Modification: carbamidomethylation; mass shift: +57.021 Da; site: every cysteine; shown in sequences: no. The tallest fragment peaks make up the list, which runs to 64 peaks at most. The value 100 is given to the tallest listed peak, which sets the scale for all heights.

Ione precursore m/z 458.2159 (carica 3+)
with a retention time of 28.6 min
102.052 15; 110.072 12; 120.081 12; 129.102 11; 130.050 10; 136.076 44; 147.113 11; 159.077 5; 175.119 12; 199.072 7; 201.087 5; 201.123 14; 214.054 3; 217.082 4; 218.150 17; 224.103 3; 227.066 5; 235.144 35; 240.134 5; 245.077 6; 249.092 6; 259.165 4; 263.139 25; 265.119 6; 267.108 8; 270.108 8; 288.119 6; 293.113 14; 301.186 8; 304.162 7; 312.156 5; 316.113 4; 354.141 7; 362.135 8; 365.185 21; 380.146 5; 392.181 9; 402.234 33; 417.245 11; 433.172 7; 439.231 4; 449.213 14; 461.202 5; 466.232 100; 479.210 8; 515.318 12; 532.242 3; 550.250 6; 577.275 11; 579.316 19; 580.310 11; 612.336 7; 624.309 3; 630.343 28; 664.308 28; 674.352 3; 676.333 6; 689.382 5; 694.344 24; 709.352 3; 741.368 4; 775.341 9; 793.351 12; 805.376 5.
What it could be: {"VYESAEDLTM[Oxidation]AK": "very high, 99%"}
Formula: C58H93N13O23S; Theoretical neutral mass: 1371.6228 Da; Cleavages seen: 10 of 11; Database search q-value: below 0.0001; Source protein: Catalase (SMACR_04557, A0A8S8ZIV8); Location: 133-144; Species: Sordaria macrospora
Fragment assignments: y1 at 147.113, y2 at 218.150, y3 at 365.185, y4 at 466.232, y5 at 579.316, y6 at 694.344, b2 at 263.139, b3 at 392.181, b4 at 479.210, b5 at 550.250, y1-H2O at 129.102, y2-NH3 at 201.123, y3-CH4SO at 301.186, y4-CH4SO at 402.234, y5-CH4SO at 515.318, y6-CH4SO at 630.343, y6-H2O at 676.333, y7-H2O at 805.376, b4-H2O at 461.202, b5-H2O at 532.242, a2 at 235.144, SA internal at 159.077, ES-H2O internal at 199.072, AE internal at 201.087, ES internal at 217.082, ED-H2O internal at 227.066, ED internal at 245.077, TM[Oxidation] internal at 249.092, YE-CO internal at 265.119, ESA-H2O internal at 270.108, ESA internal at 288.119, YE internal at 293.113, AED internal at 316.113, YES-H2O internal at 362.135, YES internal at 380.146, imm(Y) at 136.076
Another precursor seems to contribute: HESILESCIER, charge 3, m/z 458.22; its peaks: y1 at 175.119, b2 at 267.108, y2 at 304.162, b3 at 354.141, y3 at 417.245, y4 at 577.275, b5 at 580.310, y5 at 664.308, b6 at 709.352, y6 at 793.351

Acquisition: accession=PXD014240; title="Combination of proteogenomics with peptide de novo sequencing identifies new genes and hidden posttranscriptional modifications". The sample was prepared from Sordaria macrospora. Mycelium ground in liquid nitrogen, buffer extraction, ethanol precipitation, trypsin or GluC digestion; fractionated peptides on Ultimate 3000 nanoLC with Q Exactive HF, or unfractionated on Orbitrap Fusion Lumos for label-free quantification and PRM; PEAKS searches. The sample: strain: R19027 (wild type); genotype: wild type; genome: PRJNA391581; material: mycelium; time: 7 days; medium: BMM liquid medium; method: trypsin digestion, pH 8. The proteins were cleaved with trypsin.